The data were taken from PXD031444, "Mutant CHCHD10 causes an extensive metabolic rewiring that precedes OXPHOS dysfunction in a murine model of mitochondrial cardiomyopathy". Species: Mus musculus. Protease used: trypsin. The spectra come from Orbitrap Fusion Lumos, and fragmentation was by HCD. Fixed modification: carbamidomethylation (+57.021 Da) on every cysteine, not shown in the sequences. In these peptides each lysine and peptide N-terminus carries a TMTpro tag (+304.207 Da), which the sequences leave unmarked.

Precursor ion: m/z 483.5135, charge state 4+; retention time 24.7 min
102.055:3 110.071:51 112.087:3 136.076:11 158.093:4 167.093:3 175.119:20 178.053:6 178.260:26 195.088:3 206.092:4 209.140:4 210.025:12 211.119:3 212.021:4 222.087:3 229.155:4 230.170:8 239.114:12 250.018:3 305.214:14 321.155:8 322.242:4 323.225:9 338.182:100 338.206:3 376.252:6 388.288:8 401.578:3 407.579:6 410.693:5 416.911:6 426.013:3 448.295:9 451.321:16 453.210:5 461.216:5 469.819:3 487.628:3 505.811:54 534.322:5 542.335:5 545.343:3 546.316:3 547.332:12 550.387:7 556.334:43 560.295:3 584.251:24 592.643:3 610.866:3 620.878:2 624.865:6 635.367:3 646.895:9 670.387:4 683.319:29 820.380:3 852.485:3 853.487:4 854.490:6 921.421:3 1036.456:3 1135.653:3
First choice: ASKDTHVMDYR
Confidence in the match: 99%
Chemical formula: C71[13C]14H137N19[15N]4O25S | Monoisotopic mass: 1930.0228 Da | Precursor mass error: +1.1 ppm | Bond coverage: 9 of 10 | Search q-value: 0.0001 | Taxon: Mus musculus | Observed mass: 1930.025 Da | Residues whose order the peaks leave open: S2-K3
Peaks accounted for: immonium H (110.071) | immonium R-NH3 (112.087) | immonium Y (136.076) | y1-NH3 (158.093) | y1 (175.119) | internal TH-CO (211.119) | internal TH (239.114) | tag ion (305.214) | y2-NH3 (321.155) | y2 (338.182) | b1 (376.252) | y6++ (410.693) | b6+++ (416.911) | b3++ (448.295) | y3 (453.210) | y7++ (461.216) | b4++ (505.811) | b5-H2O++ (547.332) | b5++ (556.334) | y4 (584.251) | b6++ (624.865) | internal SKD (635.367) | y5 (683.319) | y6 (820.380) | y7 (921.421) | y8 (1036.456)